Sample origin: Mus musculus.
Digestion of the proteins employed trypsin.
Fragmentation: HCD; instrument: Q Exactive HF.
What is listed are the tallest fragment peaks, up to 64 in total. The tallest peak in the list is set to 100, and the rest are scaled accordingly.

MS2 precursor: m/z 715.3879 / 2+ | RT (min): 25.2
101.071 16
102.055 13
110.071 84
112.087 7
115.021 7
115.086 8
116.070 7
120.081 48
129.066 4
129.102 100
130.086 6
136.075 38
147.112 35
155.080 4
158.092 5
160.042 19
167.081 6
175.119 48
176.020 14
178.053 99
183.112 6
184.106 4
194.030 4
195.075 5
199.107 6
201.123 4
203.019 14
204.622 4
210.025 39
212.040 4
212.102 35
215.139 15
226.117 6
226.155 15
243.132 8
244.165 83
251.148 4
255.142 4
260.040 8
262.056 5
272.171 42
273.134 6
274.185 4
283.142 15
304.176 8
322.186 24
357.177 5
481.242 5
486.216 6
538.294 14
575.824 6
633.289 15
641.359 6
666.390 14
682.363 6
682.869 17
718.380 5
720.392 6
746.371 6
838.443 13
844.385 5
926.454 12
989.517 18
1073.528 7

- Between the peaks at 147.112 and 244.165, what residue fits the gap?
  The peaks are 97.053 apart, matching proline (P) with residue mass 97.053.

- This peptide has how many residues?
  13 amino acid residues.

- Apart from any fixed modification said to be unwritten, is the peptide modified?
  Negative.

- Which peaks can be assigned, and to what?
  147.112: y1 +K
244.165: y2 +P
720.392: y6
989.517: y9 +PTA
538.294: b5
926.454: b9
1073.528: b10 +F
129.102: y1-H2O
130.086: y1-NH3
226.155: y2-H2O
357.177: internal PTAS
486.216: internal PTASE
633.289: internal PTASEF
102.055: imm(E)
120.081: imm(F)

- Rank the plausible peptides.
  KTPNPTASEFIPK (high)

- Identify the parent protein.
  Isoform 3 of PAN2-PAN3 deadenylation complex subunit Pan3 (Pan3, Q640Q5-1), residues 230 to 242.

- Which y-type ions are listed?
  y1, y2, y6 and y9.

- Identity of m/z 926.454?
  m/z 926.454, ion b9, the first 9 residues (KTPNPTASE), charge 1+.

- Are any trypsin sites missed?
  1 found, after K1.